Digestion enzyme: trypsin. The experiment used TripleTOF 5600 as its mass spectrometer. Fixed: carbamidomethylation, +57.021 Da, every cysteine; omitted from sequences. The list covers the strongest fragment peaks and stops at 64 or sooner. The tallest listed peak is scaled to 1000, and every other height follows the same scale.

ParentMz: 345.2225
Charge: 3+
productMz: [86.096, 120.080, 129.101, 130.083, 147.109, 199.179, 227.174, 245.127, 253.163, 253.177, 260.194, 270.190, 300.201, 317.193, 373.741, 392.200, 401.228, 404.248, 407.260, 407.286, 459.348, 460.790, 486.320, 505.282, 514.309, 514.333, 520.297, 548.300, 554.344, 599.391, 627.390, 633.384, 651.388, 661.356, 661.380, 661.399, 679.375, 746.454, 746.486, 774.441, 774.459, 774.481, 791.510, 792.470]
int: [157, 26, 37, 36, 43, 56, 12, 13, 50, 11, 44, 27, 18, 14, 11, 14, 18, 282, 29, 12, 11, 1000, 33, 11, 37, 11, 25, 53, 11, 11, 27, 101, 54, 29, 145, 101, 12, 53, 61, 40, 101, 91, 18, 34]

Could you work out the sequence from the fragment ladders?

The precursor at m/z 345.2225 with charge 3+ has a neutral mass of 1032.646 Da.

The y ladder begins at 19.018 (water plus a proton) and is read from the C-terminus:
y1 147.109: +128.091 = K
y2 260.194: +113.085 = L/I
y3 407.260: +147.066 = F
y4 554.344: +147.084 = F
y5 651.388: +97.044 = P
Remainder from the last y ion to MH+: 382.26 = an unread stretch

The b series goes from the N-terminus, and its starting value is a proton (1.007):
b2 227.174: +226.167 = possibly L/I + L/I
b(n) 627.390: +400.216 = an unread stretch
b(n) 774.459: +147.069 = F
Whole peptide (MH+, less water) minus the last b ion: 241.18 = a gap, perhaps K + L/I

Across the two ladders, b 227.174 to the complement of y 651.388: 156.10 = R

Result: [226.167 Da]RPFFLK, incomplete where a mass is shown. Leu and Ile weigh the same, so both are written L.

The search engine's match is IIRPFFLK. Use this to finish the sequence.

226.167 Da is II, whose residues add up to 226.168.
Calculated mass 1032.648 Da; observed 1032.646 Da.

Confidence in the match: very strong, 99%
Assignments: L/I immonium 86.096, F immonium 120.080, y(1)-H2O 129.101, y(1)-NH3 130.083, y(1) 147.109, a(2) 199.179, b(2) 227.174, internal PF 245.127, y(2) 260.194, internal IR 270.190, internal RPF 401.228, y(6)++ 404.248, y(3) 407.260, y(7)++ 460.790, internal IRPF 514.309, y(4) 554.344, b(5) 627.390, y(5) 651.388, b(6) 774.459